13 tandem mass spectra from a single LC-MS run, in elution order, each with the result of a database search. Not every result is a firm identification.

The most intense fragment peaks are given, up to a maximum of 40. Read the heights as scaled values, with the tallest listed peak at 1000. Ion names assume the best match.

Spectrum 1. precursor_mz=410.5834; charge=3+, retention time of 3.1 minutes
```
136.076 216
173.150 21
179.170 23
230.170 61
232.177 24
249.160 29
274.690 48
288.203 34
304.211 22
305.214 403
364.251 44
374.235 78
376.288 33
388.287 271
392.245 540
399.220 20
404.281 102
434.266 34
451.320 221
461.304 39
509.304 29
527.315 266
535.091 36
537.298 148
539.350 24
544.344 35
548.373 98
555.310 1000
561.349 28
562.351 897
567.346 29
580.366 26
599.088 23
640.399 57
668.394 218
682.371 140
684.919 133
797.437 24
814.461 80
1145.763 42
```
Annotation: no assignments
Call: unidentified

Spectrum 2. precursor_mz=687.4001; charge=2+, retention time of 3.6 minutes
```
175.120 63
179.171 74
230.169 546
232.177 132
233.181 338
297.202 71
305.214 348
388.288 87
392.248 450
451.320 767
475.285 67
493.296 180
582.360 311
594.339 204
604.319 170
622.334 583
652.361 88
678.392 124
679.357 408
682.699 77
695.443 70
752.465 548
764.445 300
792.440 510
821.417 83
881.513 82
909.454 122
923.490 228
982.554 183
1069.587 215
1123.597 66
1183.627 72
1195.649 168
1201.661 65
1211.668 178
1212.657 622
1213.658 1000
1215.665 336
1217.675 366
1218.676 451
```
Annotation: y1 +K[TMTpro] 451.320, y2 +M 582.360, y3 +L 695.443, y4 +G 752.465, y5 +E 881.513, y6 +T 982.554, b1 +[TMTpro]-S 392.248, b2 +T 493.296, b3 +E 622.334, b4 +G 679.357, b5 +L 792.440, b6 +M 923.490, b2-H2O 475.285, b3-H2O 604.319, a3 594.339, a5 764.445, precursor-H2O 2+ 678.392, tag ion 305.214
Call: [TMTpro]-STEGLMK[TMTpro]
Confidence in the match: 0.99
Formula: C47[13C]14H106N10[15N]4O18S | Mass error: -1.8 ppm | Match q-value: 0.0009 | Stretches of unproven order: none

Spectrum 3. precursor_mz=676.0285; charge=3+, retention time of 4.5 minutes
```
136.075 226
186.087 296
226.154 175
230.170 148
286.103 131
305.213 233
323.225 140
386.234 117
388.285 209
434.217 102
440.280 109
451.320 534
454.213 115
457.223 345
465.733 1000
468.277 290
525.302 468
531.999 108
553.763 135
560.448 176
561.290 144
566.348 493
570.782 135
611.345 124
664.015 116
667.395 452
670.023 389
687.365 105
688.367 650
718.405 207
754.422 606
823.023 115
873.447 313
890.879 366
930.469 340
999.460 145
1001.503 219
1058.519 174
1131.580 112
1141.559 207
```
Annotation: y1 +K[TMTpro] 451.320, y2 +D 566.348, y3 +T 667.395, y4 +S 754.422, b1 +[TMTpro]-Y 468.277, b2 +G 525.302, b3 +Y 688.367, b5 +GQ 873.447, b6 +G 930.469, b7 +A 1001.503, b8 +G 1058.519, b9-H2O 1141.559, a1 440.280, precursor-H2O 3+ 670.023, internal GQ 186.087, Imm-Y 136.075, tag ion 305.213
Call: [TMTpro]-YGYGQGAGTLSTDK[TMTpro]
Confidence in the match: 0.99
Formula: C77[13C]14H142N18[15N]4O29 | Mass error: -1.4 ppm | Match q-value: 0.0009 | Stretches of unproven order: G4-Q5, T9-L10

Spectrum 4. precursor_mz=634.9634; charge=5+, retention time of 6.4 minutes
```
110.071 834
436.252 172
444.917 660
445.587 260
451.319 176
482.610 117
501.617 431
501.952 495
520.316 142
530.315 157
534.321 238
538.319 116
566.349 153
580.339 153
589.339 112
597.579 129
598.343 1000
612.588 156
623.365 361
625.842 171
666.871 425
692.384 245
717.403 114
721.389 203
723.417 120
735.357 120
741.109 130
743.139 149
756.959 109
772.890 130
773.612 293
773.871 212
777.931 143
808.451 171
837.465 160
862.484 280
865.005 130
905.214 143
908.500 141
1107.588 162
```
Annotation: y1 +K[TMTpro] 451.319, y2 +D 566.349, y3 +G 623.365, y5 +DV 837.465, y6 +A 908.500, y10 2+ 692.384, y14 2+ 862.484, b5 2+ 598.343, b6 2+ +H 666.871, b6 3+ 444.917, b7 2+ +L 723.417, b7 3+ 482.610, b8 3+ +G 501.617, b10 2+ +IL 865.005, y18-H2O 2+ 1107.588, b5-H2O 2+ 589.339, Imm-H 110.071, b8 3+ M+1 501.952
Call: [TMTpro]-K[TMTpro]AEEEHLGILGPQLHADVGDK[TMTpro] selected as M+2
Confidence in the match: 0.99
Formula: C122[13C]21H233N31[15N]6O42 | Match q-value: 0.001 | Stretches of unproven order: K1-E5, P12-H15, D17-V18

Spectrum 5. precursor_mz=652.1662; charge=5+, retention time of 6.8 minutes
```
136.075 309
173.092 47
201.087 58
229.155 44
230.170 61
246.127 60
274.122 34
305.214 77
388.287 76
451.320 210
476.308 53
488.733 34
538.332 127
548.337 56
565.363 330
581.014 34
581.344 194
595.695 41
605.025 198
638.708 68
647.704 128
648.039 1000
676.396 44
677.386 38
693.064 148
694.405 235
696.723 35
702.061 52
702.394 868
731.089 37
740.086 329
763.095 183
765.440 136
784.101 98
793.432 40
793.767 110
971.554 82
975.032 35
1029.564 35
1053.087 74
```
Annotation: y1 +K[TMTpro] 451.320, y2 +N 565.363, y3 +E 694.405, y4 +A 765.440, b3 2+ +[TMTpro]-K[TMTpro]VD 476.308, b6 3+ +K[TMTpro]ND 538.332, b7 3+ +E 581.344, b8 3+ +A 605.025, b9 2+ +E 971.554, b9 3+ 648.039, b10 2+ +Y 1053.087, b10 3+ 702.394, b11 3+ +I 740.086, b12 3+ +C[Carbamidomethyl] 793.432, y2-NH3 548.337, y3-H2O 676.396, internal EA-CO 173.092, internal EA 201.087, internal IC[Carbamidomethyl]-CO 246.127, internal IC[Carbamidomethyl] 274.122, Imm-Y 136.075, tag ion 305.214, b12 3+ M+1 793.767
Call: [TMTpro]-K[TMTpro]VDK[TMTpro]NDEAEYIC[Carbamidomethyl]IAENK[TMTpro] selected as M+1
Confidence in the match: 0.99
Formula: C118[13C]28H239N27[15N]8O44S | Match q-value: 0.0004 | Stretches of unproven order: K1-D3, K4-D6

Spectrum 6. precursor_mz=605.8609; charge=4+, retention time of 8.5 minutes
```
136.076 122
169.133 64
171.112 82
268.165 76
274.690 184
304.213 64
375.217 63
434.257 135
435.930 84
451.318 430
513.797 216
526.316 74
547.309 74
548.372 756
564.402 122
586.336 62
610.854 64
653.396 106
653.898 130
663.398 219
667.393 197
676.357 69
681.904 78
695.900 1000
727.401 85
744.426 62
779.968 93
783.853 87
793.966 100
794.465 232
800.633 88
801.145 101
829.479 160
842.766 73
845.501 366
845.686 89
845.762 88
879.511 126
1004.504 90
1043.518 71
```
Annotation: y1 +K[TMTpro] 451.318, y2 +P 548.372, y2 2+ 274.690, y3 +D 663.398, b1 +[TMTpro]-E 434.257, b6 2+ 513.797, b8 2+ +PP 610.854, b9 2+ +L 667.393, b10 2+ +G 695.900, b11 2+ +P 744.426, b12 2+ +V 793.966, b13 2+ +A 829.479, internal LG 171.112, internal PLG 268.165, b12 2+ M+1 794.465
Call: [TMTpro]-EPERPLPPLGPVAVDPK[TMTpro] selected as M+1
Confidence in the match: 0.99
Formula: C99[13C]14H185N23[15N]4O30 | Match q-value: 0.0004 | Stretches of unproven order: P2-L6

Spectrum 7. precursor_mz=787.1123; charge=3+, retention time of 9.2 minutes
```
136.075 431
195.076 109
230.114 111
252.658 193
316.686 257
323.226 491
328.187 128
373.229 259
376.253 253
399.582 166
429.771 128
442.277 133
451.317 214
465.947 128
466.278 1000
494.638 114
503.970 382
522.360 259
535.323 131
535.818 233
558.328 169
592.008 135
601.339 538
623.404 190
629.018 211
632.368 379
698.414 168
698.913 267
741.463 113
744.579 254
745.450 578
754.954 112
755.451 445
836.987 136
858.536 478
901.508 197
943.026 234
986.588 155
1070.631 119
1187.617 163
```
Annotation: y1 +K[TMTpro] 451.317, y2 +A 522.360, y3 +T 623.404, b1 +[TMTpro]-A 376.253, b3 +QQ 632.368, b4 +L 745.450, b5 +I 858.536, b6 +Q 986.588, b7-NH3 1070.631, Imm-Y 136.075
Call: [TMTpro]-AQQLIQTYELNETAK[TMTpro] selected as M+1
Confidence in the match: 0.99
Formula: C92[13C]14H174N22[15N]4O33 | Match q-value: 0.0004 | Stretches of unproven order: T7-E12

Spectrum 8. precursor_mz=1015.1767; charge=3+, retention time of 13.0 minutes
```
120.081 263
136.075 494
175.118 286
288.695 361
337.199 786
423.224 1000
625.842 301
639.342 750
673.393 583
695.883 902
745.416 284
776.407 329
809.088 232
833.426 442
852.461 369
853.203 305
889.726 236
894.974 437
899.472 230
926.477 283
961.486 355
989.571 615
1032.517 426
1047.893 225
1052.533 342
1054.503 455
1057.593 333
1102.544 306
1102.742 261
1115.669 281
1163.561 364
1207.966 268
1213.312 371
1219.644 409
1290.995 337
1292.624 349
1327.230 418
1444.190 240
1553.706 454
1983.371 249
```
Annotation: y1 +R 175.118, y8 776.407, y9 +G 833.426, y10 +Q 961.486, y11 +A 1032.517, y12 +M 1163.561, b3 +[TMTpro]-RPN[Deamidated] 673.393, b3 2+ 337.199, b5 2+ +GD 423.224, b7 +IV 1057.593, b9 2+ +GY 639.342, b10 2+ +L 695.883, b11 2+ +V 745.416, Imm-F 120.081, Imm-Y 136.075
Call: [TMTpro]-RPN[Deamidated]GDIVGYLVTC[Carbamidomethyl]EMAQGGGPATAFR selected as M+1
Confidence in the match: 0.90
Formula: C125[13C]7H209N35[15N]2O41S2 | Stretches of unproven order: R1-N3, G4-D5, I6-V7, G8-Y9, T12-E14, G19-F25

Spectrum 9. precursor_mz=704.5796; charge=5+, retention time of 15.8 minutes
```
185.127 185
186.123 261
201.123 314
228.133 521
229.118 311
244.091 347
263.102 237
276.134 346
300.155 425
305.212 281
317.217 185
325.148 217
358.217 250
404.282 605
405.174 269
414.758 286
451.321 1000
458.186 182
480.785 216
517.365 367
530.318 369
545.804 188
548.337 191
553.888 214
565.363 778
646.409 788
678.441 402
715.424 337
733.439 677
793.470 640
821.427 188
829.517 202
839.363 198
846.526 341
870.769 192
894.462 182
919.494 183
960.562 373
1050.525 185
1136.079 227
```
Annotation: y1 +K[TMTpro] 451.321, y2 +N 565.363, y3 +L 678.441, y4 +D 793.470, b1 +[TMTpro]-V 404.282, b2 +L 517.365, b3 +E 646.409, b4 +S 733.439, b5 +I 846.526, b6 +N 960.562, y2-NH3 548.337, b4-H2O 715.424, internal SI 201.123, internal IN 228.133, internal EV 229.118, internal EN 244.091, internal NEVD 458.186, tag ion 305.212
Call: [TMTpro]-VLESINVQMDENTLHEILNEVDLNK[TMTpro] selected as M+1
Confidence in the match: 0.90
Formula: C140[13C]14H255N35[15N]4O51S | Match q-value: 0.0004 | Stretches of unproven order: V7-V21

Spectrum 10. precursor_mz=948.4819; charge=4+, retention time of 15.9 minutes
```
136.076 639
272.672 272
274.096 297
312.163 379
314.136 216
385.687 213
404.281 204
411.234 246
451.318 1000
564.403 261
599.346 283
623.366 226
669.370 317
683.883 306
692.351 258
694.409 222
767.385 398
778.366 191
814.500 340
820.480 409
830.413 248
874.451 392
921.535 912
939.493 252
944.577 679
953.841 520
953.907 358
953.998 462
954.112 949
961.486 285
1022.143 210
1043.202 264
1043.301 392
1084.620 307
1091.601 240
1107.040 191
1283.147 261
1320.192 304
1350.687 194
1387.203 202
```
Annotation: y1 +K[TMTpro] 451.318, y2 +L 564.403, y4 +SY 814.500, b4 692.351, b6-H2O 874.451, Imm-Y 136.076
Call: [TMTpro]-SADNLSC[Carbamidomethyl]PSPLNVMEPVTELMQEQSYLK[TMTpro] selected as M+2
Confidence in the match: 0.60

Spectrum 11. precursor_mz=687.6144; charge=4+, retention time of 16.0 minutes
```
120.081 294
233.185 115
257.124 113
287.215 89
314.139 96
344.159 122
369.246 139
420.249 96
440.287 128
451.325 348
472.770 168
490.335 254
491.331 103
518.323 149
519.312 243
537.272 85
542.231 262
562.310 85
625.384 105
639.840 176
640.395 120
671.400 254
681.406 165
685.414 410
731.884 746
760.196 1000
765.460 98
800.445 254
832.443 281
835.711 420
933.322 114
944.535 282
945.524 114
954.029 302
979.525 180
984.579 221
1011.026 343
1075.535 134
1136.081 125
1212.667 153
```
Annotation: y1 +K[TMTpro] 451.325, y3 +SF 685.414, y4 +D 800.445, y6 +AL 984.579, b1 +[TMTpro]-N[Deamidated] 420.249, b2 +V 519.312, b5 +PTD 832.443, b6 +I 945.524, internal ANA 257.124, Imm-F 120.081
Call: [TMTpro]-N[Deamidated]VPTDINFANAVSDALDSFK[TMTpro]
Confidence in the match: 0.90
Formula: C110[13C]14H193N25[15N]4O40 | Mass error: -0.9 ppm | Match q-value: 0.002 | Stretches of unproven order: P3-D5, N7-D14, A15-L16, S18-F19

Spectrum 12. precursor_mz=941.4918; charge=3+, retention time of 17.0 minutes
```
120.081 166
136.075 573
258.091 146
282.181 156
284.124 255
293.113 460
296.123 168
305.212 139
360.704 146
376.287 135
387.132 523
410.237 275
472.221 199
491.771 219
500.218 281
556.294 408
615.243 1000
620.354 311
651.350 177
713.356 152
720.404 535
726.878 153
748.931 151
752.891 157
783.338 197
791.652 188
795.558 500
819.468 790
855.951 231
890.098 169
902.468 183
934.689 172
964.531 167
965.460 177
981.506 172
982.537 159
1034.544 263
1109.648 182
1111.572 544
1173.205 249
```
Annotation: b4 720.404, b5 +V 819.468, b6 +Y 982.537, b7 +E 1111.572, b6-H2O 964.531, a1 376.287, internal PAL 282.181, internal DPA 284.124, internal PC[Carbamidomethyl]E 387.132, internal LPC[Carbamidomethyl]E 500.218, internal PC[Carbamidomethyl]EID 615.243, Imm-Y 136.075, tag ion 305.212
Call: [TMTpro]-VAMNVYELSSAAGLPC[Carbamidomethyl]EIDPALVV
Confidence in the match: 0.60

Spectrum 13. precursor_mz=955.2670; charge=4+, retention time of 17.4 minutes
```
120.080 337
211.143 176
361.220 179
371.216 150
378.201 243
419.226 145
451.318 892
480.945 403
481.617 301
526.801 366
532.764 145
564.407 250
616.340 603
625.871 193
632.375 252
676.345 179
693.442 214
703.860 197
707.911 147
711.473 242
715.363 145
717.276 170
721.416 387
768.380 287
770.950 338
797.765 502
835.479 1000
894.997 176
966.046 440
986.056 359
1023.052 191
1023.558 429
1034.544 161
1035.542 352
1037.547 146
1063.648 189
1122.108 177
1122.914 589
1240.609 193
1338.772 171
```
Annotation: y1 +K[TMTpro] 451.318, y2 +L 564.407, y3 +E 693.442, y6 +LQE 1063.648, b5 2+ 616.340, b7 2+ +PI 721.416, b8 2+ +V 770.950, b9 2+ +E 835.479, b12 2+ +FID 1023.052, Imm-F 120.080, b12 2+ M+1 1023.558
Call: [TMTpro]-EDSYK[TMTpro]PIVEFIDAQFEAYLQEELK[TMTpro] selected as M+1
Confidence in the match: 0.90
Formula: C158[13C]21H273N31[15N]6O53 | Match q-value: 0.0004 | Stretches of unproven order: E1-K5, P6-I7, F10-D12, A13-Y18, L19-E21

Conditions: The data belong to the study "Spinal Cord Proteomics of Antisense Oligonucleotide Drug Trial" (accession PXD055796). The sample is from Homo sapiens. Sample conditions: run type: fraction series; material: spinal cord tissue; extract: high-pH reversed-phase peptide fraction; fraction: 87. Digestion protease: trypsin. Peptides were fragmented with HCD and the spectra were recorded on Orbitrap Astral.